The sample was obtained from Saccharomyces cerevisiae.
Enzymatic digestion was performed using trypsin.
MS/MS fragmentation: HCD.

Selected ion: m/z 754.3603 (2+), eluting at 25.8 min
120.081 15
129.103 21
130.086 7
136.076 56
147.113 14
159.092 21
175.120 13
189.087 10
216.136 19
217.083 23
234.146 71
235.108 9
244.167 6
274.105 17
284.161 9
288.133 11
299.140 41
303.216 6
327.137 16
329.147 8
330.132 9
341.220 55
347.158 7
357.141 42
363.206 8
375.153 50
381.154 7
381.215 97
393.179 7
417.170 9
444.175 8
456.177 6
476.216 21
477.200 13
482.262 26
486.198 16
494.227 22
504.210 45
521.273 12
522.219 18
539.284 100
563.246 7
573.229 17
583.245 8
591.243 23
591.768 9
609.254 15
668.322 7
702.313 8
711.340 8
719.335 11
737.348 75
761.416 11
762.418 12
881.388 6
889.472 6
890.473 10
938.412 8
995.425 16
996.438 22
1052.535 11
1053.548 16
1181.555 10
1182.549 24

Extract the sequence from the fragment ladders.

Converting the precursor at m/z 754.3603 (2+) to neutral mass gives 1506.706 Da.

Here is the y series, read from the C-terminus and starting from water plus a proton (19.018):
y1 175.120: +156.102 = R
y2 303.216: +128.096 = K
y(n) 761.416: +458.200 = residues left unassigned
y(n) 889.472: +128.056 = Q
y(n) 1052.535: +163.063 = Y
From the final y ion to the full peptide (MH+): 455.18 = residues left unassigned

In the b series, reading runs from the N-terminus and begins at a proton (1.007):
b2 327.137: +326.130 = a gap consistent with Y + Y
b3 456.177: +129.040 = E

What the steps support is (326.130 Da)EYQ(458.200 Da)KR; they leave the rest open.

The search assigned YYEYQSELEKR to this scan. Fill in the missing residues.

YY accounts for the 326.130 gap (calc. 326.127).
SELE accounts for the 458.200 gap (calc. 458.201).
The whole peptide comes to 1506.699 Da, against 1506.706 measured.

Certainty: 0.99
Peaks accounted for: immonium Y at 136.076; y1 at 175.120; a2 at 299.140; y2 at 303.216; b2 at 327.137; y6 2+ at 381.215; b3 at 456.177; y6 at 761.416; y7 at 889.472; y8 at 1052.535